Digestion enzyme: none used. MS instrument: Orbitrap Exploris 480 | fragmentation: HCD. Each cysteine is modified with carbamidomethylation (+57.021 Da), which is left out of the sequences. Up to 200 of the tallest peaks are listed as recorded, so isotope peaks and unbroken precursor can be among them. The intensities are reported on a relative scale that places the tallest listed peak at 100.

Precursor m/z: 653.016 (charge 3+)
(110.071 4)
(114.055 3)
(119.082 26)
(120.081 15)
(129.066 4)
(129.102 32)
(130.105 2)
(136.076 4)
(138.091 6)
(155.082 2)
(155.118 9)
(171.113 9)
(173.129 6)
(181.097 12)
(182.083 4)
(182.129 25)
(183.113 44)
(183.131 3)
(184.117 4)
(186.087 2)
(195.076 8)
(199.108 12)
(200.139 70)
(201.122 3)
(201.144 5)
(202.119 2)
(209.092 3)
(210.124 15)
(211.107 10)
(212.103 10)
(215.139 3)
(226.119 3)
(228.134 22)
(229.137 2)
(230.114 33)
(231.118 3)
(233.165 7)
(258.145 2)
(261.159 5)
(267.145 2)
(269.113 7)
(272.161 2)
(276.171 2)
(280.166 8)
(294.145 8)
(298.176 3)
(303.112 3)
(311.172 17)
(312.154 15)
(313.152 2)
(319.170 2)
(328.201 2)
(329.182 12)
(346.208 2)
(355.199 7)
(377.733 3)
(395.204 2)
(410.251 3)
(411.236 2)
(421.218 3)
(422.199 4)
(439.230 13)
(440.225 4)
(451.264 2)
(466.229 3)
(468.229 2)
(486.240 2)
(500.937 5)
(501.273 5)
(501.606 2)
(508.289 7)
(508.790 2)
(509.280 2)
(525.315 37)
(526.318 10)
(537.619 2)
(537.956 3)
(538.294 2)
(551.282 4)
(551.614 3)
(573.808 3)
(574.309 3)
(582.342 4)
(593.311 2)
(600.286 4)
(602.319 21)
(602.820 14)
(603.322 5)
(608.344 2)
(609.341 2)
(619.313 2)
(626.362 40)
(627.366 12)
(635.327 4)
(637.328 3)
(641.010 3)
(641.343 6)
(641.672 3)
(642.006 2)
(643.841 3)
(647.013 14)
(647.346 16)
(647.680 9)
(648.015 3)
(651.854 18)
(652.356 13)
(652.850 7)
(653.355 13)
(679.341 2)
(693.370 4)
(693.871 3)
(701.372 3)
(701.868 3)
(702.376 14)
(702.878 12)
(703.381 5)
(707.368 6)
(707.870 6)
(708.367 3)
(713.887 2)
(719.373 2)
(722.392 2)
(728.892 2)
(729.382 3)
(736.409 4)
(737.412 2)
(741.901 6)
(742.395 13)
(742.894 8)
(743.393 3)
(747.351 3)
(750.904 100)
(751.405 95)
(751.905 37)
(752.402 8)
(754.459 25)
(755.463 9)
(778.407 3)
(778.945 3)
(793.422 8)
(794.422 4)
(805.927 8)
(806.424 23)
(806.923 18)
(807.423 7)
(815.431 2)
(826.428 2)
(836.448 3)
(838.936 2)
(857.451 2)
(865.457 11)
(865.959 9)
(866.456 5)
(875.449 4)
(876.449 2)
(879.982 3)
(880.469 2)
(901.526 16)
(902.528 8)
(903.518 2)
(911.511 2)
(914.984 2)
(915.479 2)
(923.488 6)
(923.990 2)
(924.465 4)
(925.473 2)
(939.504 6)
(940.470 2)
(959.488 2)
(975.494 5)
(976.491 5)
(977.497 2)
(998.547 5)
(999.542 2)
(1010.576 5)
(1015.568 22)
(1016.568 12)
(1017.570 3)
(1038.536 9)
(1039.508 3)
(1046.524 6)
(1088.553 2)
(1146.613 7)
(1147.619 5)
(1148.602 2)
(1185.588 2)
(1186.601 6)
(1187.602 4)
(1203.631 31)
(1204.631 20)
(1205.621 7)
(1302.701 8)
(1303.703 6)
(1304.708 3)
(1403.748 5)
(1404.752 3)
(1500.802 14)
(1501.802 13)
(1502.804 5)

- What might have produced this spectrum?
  {"QVTQPTVGMNFKTPRGPV": 0.99}

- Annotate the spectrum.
  y2 at 215.139 | y3 at 272.161 | y5 at 525.315 | y6 at 626.362 | y7 at 754.459 | y7(2+) at 377.733 | y8 at 901.526 | y8(2+) at 451.264 | y9 at 1015.568 | y9(2+) at 508.289 | y10 at 1146.613 | y10(2+) at 573.808 | y11 at 1203.631 | y11(2+) at 602.319 | y12 at 1302.701 | y13 at 1403.748 | y13(2+) at 702.376 | y14 at 1500.802 | y14(2+) at 750.904 | y16(2+) at 865.457 | y17(2+) at 914.984 | b2 at 228.134 | b3 at 329.182 | y4-H2O at 410.251 | y4-NH3 at 411.236 | y9-NH3 at 998.547 | y11-NH3 at 1186.601 | y11-H2O(2+) at 593.311 | y13-H2O(2+) at 693.370 | y14-H2O(2+) at 741.901 | y14-NH3(2+) at 742.395 | y15-H2O(2+) at 805.927 | y15-NH3(2+) at 806.424 | b2-H2O at 210.124 | b2-NH3 at 211.107 | b3-H2O at 311.172 | b3-NH3 at 312.154 | b4-H2O at 439.230 | b6-H2O at 637.328 | b8-H2O at 793.422 | b9-H2O at 924.465 | a2 at 200.139 | precursor-H2O(3+) at 647.013 | internal-GP at 155.082 | internal-PT-CO at 171.113 | internal-VT-CO at 173.129 | internal-PT-H2O at 181.097 | internal-VT-H2O at 183.113 | internal-PT at 199.108 | internal-VT at 201.122 | internal-TQ-CO at 202.119 | internal-TQ-H2O at 212.103 | internal-QP at 226.119 | internal-TQ at 230.114 | internal-TVG at 258.145 | internal-FK at 276.171 | internal-PTV-H2O at 280.166 | internal-PTV at 298.176 | internal-GMN at 303.112 | internal-PTVG at 355.199 | internal-PTVGM at 486.240 | internal-PTVGMN at 600.286 | immonium F at 120.081 | internal-VT-H2O+i at 184.117 | a2+i at 201.144 | b2+i at 229.137 | internal-TQ+i at 231.118 | y9(2+)+i at 508.790 | y5+i at 526.318 | y10(2+)+i at 574.309 | y11(2+)+i at 602.820 | y11(2+)+2i at 603.322 | y6+i at 627.366 | precursor-H2O(3+)+i at 647.346 | precursor-H2O(3+)+2i at 647.680 | precursor-H2O(3+)+3i at 648.015 | y13-H2O(2+)+i at 693.871 | y13(2+)+i at 702.878 | y13(2+)+2i at 703.381 | y14-NH3(2+)+i at 742.894 | y14-NH3(2+)+2i at 743.393 | y14(2+)+i at 751.405 | y14(2+)+2i at 751.905 | y14(2+)+3i at 752.402 | y7+i at 755.463 | b8-H2O+i at 794.422 | y15-NH3(2+)+i at 806.923 | y15-NH3(2+)+2i at 807.423 | y16(2+)+i at 865.959 | y16(2+)+2i at 866.456 | y8+i at 902.528 | y17(2+)+i at 915.479 | b9-H2O+i at 925.473 | y9-NH3+i at 999.542 | y9+i at 1016.568 | y9+2i at 1017.570 | y10+i at 1147.619 | y11-NH3+i at 1187.602 | y11+i at 1204.631 | y12+i at 1303.703 | y12+2i at 1304.708 | y13+i at 1404.752 | y14+i at 1501.802 | y14+2i at 1502.804

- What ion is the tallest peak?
  The ion observed at m/z 750.904 is y14(2+). It represents the last 14 residues (PTVGMNFKTPRGPV), charge 2+.

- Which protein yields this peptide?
  Small ribosomal subunit protein eS17 (RPS17, P08708), residues 118 to 135.

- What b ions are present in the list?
  b2 and b3.